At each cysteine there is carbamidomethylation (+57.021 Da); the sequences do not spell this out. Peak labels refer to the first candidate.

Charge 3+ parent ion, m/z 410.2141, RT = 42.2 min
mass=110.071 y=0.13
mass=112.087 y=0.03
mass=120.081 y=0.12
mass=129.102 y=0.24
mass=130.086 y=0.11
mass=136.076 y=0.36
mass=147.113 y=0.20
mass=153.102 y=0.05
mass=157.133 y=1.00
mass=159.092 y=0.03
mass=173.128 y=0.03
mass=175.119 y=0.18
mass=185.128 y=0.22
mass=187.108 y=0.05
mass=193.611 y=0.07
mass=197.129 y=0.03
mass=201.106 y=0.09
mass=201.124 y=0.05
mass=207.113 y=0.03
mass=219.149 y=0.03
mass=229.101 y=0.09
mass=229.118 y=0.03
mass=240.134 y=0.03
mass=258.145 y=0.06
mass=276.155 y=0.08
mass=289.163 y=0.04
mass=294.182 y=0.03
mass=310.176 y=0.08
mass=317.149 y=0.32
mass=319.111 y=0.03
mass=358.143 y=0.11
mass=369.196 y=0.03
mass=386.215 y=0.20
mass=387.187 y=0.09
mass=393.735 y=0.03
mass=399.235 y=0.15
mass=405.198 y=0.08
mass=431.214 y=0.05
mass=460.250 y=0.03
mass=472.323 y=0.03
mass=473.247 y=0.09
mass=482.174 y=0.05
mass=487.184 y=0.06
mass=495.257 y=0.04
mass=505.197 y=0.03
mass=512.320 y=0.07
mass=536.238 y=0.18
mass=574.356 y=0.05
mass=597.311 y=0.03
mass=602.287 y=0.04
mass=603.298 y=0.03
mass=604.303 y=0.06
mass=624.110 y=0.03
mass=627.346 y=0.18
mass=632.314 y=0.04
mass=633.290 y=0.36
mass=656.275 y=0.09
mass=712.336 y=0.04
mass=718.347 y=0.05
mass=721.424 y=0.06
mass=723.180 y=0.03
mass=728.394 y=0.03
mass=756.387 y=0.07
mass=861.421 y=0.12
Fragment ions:
| m/z | ion |
|---|---|
| 175.119 | y1 +R |
| 289.163 | y2 +N |
| 386.215 | y3 +P |
| 193.611 | y3^2 |
| 473.247 | y4 +S |
| 602.287 | y5 +E |
| 399.235 | b3 +RLE |
| 512.320 | b4 +L |
| 627.346 | b5 +D |
| 756.387 | b6 +E |
| 728.394 | a6 |
| 112.087 | imm R-17 |
Call: RLELDESPNR
Chance of being right: 0.99
Mods: none | Monoisotopic mass: 1227.6208 Da | Precursor mass error: -0.2 ppm | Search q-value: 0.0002 | Observed mass: 1227.620 Da

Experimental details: Protein cleavage by trypsin. The measurements used Orbitrap Exploris 480 as the mass spectrometer and HCD for fragmentation.